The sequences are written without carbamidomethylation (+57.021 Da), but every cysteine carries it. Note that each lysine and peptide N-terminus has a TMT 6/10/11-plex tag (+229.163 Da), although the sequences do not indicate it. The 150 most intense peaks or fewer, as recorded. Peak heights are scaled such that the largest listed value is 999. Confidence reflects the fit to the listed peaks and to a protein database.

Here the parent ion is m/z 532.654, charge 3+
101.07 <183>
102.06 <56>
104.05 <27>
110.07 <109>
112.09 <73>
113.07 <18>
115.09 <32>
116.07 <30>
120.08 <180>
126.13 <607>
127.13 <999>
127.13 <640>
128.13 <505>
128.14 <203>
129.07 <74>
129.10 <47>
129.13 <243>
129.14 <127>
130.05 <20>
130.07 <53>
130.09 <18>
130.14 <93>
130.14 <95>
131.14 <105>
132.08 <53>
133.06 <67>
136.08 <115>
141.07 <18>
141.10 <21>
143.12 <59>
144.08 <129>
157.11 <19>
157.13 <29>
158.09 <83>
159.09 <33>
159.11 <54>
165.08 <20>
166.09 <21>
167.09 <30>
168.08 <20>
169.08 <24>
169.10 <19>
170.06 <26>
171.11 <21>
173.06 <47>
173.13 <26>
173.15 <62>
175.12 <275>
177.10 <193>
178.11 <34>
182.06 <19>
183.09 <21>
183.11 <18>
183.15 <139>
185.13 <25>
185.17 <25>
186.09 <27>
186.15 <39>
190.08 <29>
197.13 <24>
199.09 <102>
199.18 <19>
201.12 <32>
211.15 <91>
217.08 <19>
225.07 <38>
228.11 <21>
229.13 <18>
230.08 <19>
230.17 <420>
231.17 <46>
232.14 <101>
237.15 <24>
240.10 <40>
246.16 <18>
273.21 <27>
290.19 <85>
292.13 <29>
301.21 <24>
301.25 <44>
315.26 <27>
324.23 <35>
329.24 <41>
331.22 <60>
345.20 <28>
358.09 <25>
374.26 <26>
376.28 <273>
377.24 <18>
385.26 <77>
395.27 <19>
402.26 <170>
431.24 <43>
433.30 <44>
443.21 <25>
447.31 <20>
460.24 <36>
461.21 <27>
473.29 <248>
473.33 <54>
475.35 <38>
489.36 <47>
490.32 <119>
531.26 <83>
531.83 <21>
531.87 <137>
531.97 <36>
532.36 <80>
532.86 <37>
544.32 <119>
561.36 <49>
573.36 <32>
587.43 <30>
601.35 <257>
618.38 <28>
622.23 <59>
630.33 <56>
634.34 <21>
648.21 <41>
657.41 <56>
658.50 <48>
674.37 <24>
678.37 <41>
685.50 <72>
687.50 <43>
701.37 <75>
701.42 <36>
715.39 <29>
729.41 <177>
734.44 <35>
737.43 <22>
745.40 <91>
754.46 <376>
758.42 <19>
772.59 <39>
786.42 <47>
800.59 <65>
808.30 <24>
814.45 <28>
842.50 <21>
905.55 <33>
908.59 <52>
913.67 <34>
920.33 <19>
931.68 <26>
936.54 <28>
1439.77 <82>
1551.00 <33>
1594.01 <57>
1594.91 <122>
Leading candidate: TAAQQLPILANAR - near certain, 99%
Formula: C67[13C]4H123N20[15N]O20
Explained intensity: 54%
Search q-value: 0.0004
From protein: Enoyl-[acyl-carrier-protein] reductase [NADH] (fabI2, Q0K0R0)
Species: Cupriavidus necator
Neutral mass: 1594.940 Da
Peak identities: imm. Q (101.07), imm. R-NH3 (112.09), tag reporter (126.13), tag reporter (127.13), tag reporter (127.13), tag reporter (128.13), tag reporter (128.14), tag reporter (129.13), tag reporter (129.14), tag reporter (130.14), tag reporter (130.14), tag reporter (131.14), y(1)-H2O (157.11), y(1)-NH3 (158.09), y(1) (175.12), y(2)-NH3 (229.13), intact tag (230.17), intact tag M+1 (231.17), y(2) (246.16), int(LPI) (324.23), b(1) (331.22), a(2) (374.26), int(PILA) (395.27), b(2) (402.26), y(4) (431.24), b(3) (473.29), y(5) (544.32), a(4) (573.36), b(4) (601.35), y(6) (657.41), a(5) (701.42), b(5) (729.41), y(7)-NH3 (737.43), y(7) (754.46), b(6) (842.50)

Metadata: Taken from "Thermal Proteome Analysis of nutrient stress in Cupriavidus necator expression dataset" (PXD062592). The material is from Cupriavidus necator H16. Sample details: strain: H16; material: cells. The protease used was trypsin. The peptides were measured on Q Exactive. These are deconvoluted peaks, so an ion of higher charge, the precursor included, can appear at its 1+ m/z.